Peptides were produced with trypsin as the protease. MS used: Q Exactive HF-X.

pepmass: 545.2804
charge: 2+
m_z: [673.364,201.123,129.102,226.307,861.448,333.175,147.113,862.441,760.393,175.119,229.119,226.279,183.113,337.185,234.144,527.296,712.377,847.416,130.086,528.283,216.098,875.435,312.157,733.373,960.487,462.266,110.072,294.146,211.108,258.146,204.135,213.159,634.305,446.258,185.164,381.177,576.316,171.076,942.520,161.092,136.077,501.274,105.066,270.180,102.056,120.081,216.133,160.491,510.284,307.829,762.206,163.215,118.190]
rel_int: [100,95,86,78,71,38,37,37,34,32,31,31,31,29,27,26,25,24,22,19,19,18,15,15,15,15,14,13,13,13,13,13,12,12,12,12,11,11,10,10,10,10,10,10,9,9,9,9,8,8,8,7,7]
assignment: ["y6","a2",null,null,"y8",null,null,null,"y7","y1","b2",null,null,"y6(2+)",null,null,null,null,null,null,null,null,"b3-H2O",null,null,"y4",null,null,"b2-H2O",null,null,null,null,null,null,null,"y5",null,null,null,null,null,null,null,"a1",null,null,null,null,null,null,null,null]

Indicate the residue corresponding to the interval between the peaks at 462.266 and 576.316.
The spacing comes out at 114.050. That corresponds to asparagine (N), residue mass 114.043.

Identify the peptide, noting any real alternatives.
  EVTSPNSTVR, almost certain

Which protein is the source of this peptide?
Transformation/transcription domain-associated protein (TRRAP, Q9Y4A5), residues 1248 to 1257.